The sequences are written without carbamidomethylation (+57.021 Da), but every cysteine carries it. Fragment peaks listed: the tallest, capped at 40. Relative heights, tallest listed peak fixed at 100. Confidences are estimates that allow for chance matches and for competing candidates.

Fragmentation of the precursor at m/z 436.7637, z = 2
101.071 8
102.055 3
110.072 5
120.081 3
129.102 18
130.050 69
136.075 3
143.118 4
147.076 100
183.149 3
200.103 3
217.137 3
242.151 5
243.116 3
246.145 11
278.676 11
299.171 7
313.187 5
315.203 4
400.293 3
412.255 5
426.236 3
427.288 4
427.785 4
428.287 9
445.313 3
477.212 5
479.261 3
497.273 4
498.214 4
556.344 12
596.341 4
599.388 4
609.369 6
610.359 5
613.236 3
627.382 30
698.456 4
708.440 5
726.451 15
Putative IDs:
  KSVIQAVQ, 99%
Molecular formula: C38H69N11O12
Calculated monoisotopic mass: 871.5127 Da
Share of listed intensity explained: 80%
Bonds covered: 5 of 7
Stretches of unproven order: K1-V3
Identified fragments: imm Q (101.071), y1-NH3 (130.050), y1 (147.076), int. QA (200.103), int. IQ (242.151), y2 (246.145), b5++ (278.676), y3-H2O (299.171), int. IQA (313.187), b3 (315.203), a4 (400.293), int. VIQA (412.255), b4 (428.287), b5 (556.344), a6 (599.388), b6-H2O (609.369), b6-NH3 (610.359), b6 (627.382), a7 (698.456), b7-H2O (708.440), b7 (726.451)

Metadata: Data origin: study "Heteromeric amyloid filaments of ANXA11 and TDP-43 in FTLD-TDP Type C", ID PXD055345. Species of origin: Homo sapiens. Recorded for this sample: material: prefrontal cortex, sarkosyl-insoluble filament extract; clinical group: FTLD-TDP type C; extract: sarkosyl-insoluble, chymotrypsin digest; fraction: 3. Enzyme: chymotrypsin. Instrument and fragmentation method: Q Exactive Plus, HCD.